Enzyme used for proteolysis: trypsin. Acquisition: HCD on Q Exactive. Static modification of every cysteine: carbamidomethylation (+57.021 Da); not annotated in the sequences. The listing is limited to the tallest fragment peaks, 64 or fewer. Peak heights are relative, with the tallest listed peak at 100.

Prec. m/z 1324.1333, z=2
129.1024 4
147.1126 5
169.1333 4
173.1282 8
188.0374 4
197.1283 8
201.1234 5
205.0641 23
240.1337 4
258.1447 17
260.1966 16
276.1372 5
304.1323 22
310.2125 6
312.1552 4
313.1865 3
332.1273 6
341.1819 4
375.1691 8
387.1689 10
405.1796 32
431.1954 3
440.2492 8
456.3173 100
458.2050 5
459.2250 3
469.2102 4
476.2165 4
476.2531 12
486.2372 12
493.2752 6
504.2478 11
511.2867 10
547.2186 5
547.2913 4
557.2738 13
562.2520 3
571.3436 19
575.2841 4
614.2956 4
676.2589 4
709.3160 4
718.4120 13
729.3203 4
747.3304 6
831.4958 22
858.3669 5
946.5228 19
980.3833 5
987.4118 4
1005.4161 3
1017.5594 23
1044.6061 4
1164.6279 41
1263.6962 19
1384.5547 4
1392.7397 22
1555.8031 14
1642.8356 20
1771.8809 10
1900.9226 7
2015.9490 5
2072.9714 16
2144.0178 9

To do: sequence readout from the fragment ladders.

For precursor m/z 1324.1333 and charge 2+: neutral mass 2646.252 Da.

The y series is read from the C-terminus and starts from water plus a proton (19.018):
y1 147.1126: +128.0948 = K
y2 260.1966: +113.0840 = L/I
y4 456.3173: +196.1207 = a gap consistent with P + V
y5 571.3436: +115.0263 = D
y6 718.4120: +147.0684 = F
y7 831.4958: +113.0838 = L/I
y8 946.5228: +115.0270 = D
y9 1017.5594: +71.0366 = A
y10 1164.6279: +147.0685 = F
y11 1263.6962: +99.0683 = V
y12 1392.7397: +129.0435 = E
y13 1555.8031: +163.0634 = Y
y14 1642.8356: +87.0325 = S
y15 1771.8809: +129.0453 = E
y16 1900.9226: +129.0417 = E
y17 2015.9490: +115.0264 = D
y18 2072.9714: +57.0224 = G
y19 2144.0178: +71.0464 = A
Interval from the last y ion to the full peptide (MH+): 503.24 = a stretch of undetermined residues

b ladder as read from the N-terminus, with a proton (1.007) as the base:
b2 201.1234: +200.1161 = a gap consistent with L/I + S, or T + V
b3 258.1447: +57.0213 = G
b4 405.1796: +147.0349 = M(+15.99)
b5 504.2478: +99.0682 = V
b6 575.2841: +71.0363 = A
b8 747.3304: +172.0463 = a gap consistent with D + G
b10 1005.4161: +258.0857 = perhaps E + E
b 1384.5547: +379.1386 = a stretch of undetermined residues

Result: <gap 200.1161>GM[+15.9949]VAGDEESYEVFADLFD<gap 196.1207>LK, incomplete where a mass is shown. Each L may be isoleucine.

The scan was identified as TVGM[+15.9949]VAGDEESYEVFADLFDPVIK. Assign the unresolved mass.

200.1161 Da is TV, whose residues add up to 200.116.
196.1207 Da is PV, whose residues add up to 196.121.
Its calculated mass is 2646.241 Da, and the precursor gives 2646.252.

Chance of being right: 0.99
Peak assignments: {"147.1126": "y1", "260.1966": "y2", "456.3173": "y4", "571.3436": "y5", "718.4120": "y6", "831.4958": "y7", "946.5228": "y8", "1017.5594": "y9", "1164.6279": "y10", "1263.6962": "y11", "1392.7397": "y12", "1555.8031": "y13", "1642.8356": "y14", "1771.8809": "y15", "1900.9226": "y16", "2015.9490": "y17", "2072.9714": "y18", "2144.0178": "y19", "201.1234": "b2", "258.1447": "b3", "405.1796": "b4", "504.2478": "b5", "575.2841": "b6", "747.3304": "b8", "1005.4161": "b10", "1384.5547": "b13", "129.1024": "y1-H2O", "240.1337": "b3-H2O", "341.1819": "b4-CH4SO", "387.1689": "b4-H2O", "440.2492": "b5-CH4SO", "486.2372": "b5-H2O", "511.2867": "b6-CH4SO", "557.2738": "b6-H2O", "614.2956": "b7-H2O", "729.3203": "b8-H2O", "858.3669": "b9-H2O", "987.4118": "b10-H2O", "173.1282": "a2", "476.2531": "a5", "547.2913": "a6", "169.1333": "internal PV-CO", "197.1283": "internal PV", "205.0641": "internal GM[+15.9949]", "304.1323": "internal VGM[+15.9949]", "310.2125": "internal PVI", "312.1552": "internal DPV", "375.1691": "internal GM[+15.9949]VA", "459.2250": "internal FDPV"}